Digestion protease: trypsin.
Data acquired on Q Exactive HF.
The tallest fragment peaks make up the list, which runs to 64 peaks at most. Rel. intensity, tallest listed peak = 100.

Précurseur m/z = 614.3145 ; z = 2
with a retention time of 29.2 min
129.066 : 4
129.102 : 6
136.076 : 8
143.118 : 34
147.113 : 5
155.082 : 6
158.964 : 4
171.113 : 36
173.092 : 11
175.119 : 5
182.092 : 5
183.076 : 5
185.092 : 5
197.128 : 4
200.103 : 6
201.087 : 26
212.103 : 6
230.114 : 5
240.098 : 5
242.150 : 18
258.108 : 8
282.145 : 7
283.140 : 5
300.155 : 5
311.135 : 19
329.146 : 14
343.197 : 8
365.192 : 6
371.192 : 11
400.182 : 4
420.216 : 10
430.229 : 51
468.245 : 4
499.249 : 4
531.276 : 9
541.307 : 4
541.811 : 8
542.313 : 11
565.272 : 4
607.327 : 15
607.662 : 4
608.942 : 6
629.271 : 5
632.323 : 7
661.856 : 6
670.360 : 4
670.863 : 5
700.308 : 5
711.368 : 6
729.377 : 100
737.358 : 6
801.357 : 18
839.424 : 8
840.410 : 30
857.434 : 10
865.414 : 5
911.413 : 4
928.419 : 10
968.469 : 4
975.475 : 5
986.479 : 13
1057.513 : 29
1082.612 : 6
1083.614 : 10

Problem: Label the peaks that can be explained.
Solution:
- y1, 147.113
- y4, 430.229
- y5, 531.276
- y6, 632.323
- y7, 729.377
- y7^2, 365.192
- y8, 857.434
- y9, 986.479
- y10, 1057.513
- b2, 171.113
- b3, 242.150
- b4, 371.192
- b5, 499.249
- y1-H2O, 129.102
- y7-H2O, 711.368
- y8-H2O, 839.424
- y8-NH3, 840.410
- y8-H2O^2, 420.216
- y9-H2O, 968.469
- a2, 143.118
- a4, 343.197
- internal AE-CO, 173.092
- internal AE-H2O, 183.076
- internal AE, 201.087
- internal EQ-CO, 230.114
- internal EQ-H2O, 240.098
- internal EQ, 258.108
- internal VAE-H2O, 282.145
- internal VAE, 300.155
- internal AEQ-H2O, 311.135
- internal AEQ, 329.146
- internal PTTPA, 468.245

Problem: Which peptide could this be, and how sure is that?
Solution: AVAEQPTTPADK
ID confidence: 99%

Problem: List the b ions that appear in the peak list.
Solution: b2, b3, b4 and b5.